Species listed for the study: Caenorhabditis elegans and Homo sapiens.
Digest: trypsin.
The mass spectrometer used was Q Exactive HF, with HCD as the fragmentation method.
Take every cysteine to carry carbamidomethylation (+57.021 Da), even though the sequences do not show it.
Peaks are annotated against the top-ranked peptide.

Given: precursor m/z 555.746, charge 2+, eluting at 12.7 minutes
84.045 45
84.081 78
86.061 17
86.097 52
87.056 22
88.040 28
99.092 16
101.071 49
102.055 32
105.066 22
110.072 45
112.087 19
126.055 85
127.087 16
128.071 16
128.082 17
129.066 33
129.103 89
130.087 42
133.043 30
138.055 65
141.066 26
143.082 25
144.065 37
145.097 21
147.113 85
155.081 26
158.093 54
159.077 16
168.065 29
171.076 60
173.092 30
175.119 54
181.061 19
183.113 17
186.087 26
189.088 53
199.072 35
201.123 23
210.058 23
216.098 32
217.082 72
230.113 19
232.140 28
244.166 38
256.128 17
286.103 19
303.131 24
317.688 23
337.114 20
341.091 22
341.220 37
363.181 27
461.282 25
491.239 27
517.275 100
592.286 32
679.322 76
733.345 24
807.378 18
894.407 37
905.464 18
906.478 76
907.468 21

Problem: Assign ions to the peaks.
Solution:
| m/z | ion |
|---|---|
| 175.119 | y1 |
| 232.140 | y2 |
| 363.181 | y3 |
| 491.239 | y4 |
| 592.286 | y5 |
| 679.322 | y6 |
| 807.378 | y7 |
| 894.407 | y8 |
| 217.082 | b2 |
| 158.093 | y1-NH3 |
| 199.072 | b2-H2O |
| 286.103 | b3-H2O |
| 189.088 | a2 |
| 303.131 | SQS internal |
| 84.045 | Q-NH3 immonium |
| 88.040 | D immonium |
| 101.071 | Q immonium |
| 112.087 | R-NH3 immonium |

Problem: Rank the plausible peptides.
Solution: TDSQSTQMGR, probability 99%

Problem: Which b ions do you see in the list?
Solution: b2.